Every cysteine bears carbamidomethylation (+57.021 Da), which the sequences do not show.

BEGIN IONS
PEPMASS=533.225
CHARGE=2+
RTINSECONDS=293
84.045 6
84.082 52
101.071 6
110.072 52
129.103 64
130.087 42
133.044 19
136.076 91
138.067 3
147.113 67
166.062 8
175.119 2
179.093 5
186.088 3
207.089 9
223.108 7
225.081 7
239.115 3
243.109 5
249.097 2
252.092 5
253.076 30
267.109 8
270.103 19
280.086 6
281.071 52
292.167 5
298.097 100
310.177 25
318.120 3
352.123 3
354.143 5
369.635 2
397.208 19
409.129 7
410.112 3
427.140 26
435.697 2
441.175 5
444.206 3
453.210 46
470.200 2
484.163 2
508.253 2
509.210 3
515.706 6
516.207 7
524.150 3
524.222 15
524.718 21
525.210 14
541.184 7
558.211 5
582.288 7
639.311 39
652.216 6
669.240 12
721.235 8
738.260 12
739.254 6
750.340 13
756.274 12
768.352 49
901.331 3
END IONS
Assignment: CHEGGQSYK
Confidence in the match: 99%
Modifications: only the fixed ones; Share of listed intensity explained: 81%; Bonds covered: 8 of 8; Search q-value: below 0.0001; Protein: Fibronectin (Fn1, P11276); Residues: 142-150; Species: Mus musculus; Precursor neutral mass: 1064.435 Da; Stretches of unproven order: none
Interpreted peaks:
| m/z | ion |
|---|---|
| 147.113 | y1 +K |
| 310.177 | y2 +Y |
| 397.208 | y3 +S |
| 582.288 | y5 +GQ |
| 639.311 | y6 +G |
| 768.352 | y7 +E |
| 453.210 | y8++ +H |
| 298.097 | b2 +CH |
| 427.140 | b3 +E |
| 484.163 | b4 +G |
| 541.184 | b5 +G |
| 669.240 | b6 +Q |
| 756.274 | b7 +S |
| 129.103 | y1-H2O |
| 130.087 | y1-NH3 |
| 292.167 | y2-H2O |
| 750.340 | y7-H2O |
| 444.206 | y8-H2O++ |
| 280.086 | b2-H2O |
| 409.129 | b3-H2O |
| 652.216 | b6-NH3 |
| 738.260 | b7-H2O |
| 739.254 | b7-NH3 |
| 369.635 | b7-H2O++ |
| 901.331 | b8-H2O |
| 133.044 | a1 |
| 270.103 | a2 |
| 524.222 | prec-H2O++ |
| 524.718 | prec-NH3++ |
| 186.088 | internal-GQ |
| 239.115 | internal-HE-CO |
| 243.109 | internal-GGQ |
| 249.097 | internal-HE-H2O |
| 267.109 | internal-HE |
| 84.045 | imm. E-H2O |
| 84.082 | imm. K-NH3 |
| 101.071 | imm. Q |
| 110.072 | imm. H |
| 136.076 | imm. Y |

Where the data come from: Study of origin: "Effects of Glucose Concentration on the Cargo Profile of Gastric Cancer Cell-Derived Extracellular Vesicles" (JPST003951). The sample under study is from Mus musculus. The sample: strain: GAN-KP gastric cancer cells; material: extracellular vesicles from conditioned medium. The peptides come from proteins digested with trypsin. These spectra were measured on Q Exactive.